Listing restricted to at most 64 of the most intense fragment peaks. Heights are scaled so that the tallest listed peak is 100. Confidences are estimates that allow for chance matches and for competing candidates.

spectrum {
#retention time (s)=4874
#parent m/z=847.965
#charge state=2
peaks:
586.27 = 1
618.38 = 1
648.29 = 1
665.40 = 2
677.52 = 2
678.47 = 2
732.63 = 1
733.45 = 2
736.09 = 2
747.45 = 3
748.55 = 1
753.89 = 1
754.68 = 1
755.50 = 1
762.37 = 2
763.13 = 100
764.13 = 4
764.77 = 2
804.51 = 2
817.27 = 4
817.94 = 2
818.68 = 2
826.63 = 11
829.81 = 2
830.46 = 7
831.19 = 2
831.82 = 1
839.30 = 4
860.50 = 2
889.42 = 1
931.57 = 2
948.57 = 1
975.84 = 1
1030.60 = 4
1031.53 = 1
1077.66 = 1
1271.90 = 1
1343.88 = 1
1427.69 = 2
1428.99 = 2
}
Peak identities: 618.38 y6, 860.50 y8 +LE, 1030.60 y10 +VA, 1427.69 y14, 763.13 y15^2 +P, 665.40 b7, 1077.66 b11, 1031.53 y10 M+1
Match: GLPPSNVVALELESGGR
Probability: 90%
Monoisotopic mass: 1693.8999 Da; Matched intensity: 61%; From protein: Phosphoglucomutase/phosphomannomutase (MXAN_5717, Q1D0G8); Precursor neutral mass: 1693.915 Da; Stretches of unproven order: G1-L2, P4-V7, V8-A9, L10-E11, L12-R17

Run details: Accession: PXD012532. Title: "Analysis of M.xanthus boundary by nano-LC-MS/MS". Material from Myxococcus xanthus DK 1622 was analysed. Proteomics of Myxococcus xanthus colony boundaries formed between wild-type DK1622 and the incompatible immunity mutant ΔMXAN_0049 on agar plates. Cells from the boundary zone are compared with cells from non-boundary interaction zones (DK1622 against DK1622 and ΔMXAN_0049 against ΔMXAN_0049), with three biological replicates each. Experimental condition: strain: DK1622; material: colony cells from interaction zone; medium: CTT agar (1.5%); pairing: wild type with wild type (non-boundary); genotype: wild type. Proteins were digested with trypsin. Data were collected with CID fragmentation on LTQ Orbitrap Velos. Fragment masses are of low resolution, good to about 0.5 m/z.